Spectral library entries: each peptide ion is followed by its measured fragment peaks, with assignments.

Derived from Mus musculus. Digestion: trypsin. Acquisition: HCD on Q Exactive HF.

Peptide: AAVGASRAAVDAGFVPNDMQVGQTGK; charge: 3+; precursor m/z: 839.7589
120.081, 82 = imm(F)
129.102, 8 = y1-H2O
136.076, 5
147.113, 6 = y1
204.134, 8 = y2
212.103, 7 = int. PN
305.184, 8 = y3
327.131, 12 = int. PND
485.261, 9 = b11++
490.263, 24 = y5
513.771, 7
520.776, 7 = b12++
549.291, 14 = b13++
586.229, 8 = int. PNDMQ
587.781, 55 = y11++
589.335, 15 = y6
613.347, 5 = b7
637.315, 6 = y12++
676.006, 5
685.298, 9 = int. PNDMQV
717.396, 7 = y7
728.370, 6
755.420, 8 = b9
830.893, 6
831.401, 7 = y8-NH3
848.432, 10 = y8
854.490, 11 = b10
856.437, 6
963.459, 8 = y9
969.513, 16 = b11
1040.555, 6 = b12
1077.507, 10 = y10
1097.570, 60 = b13
1157.538, 8 = y11-NH3
1174.554, 100 = y11
1216.643, 8 = a14
1244.641, 35 = b14
1273.630, 6 = y12
1315.713, 20 = a15
1343.709, 30 = b15
ID confidence: 99%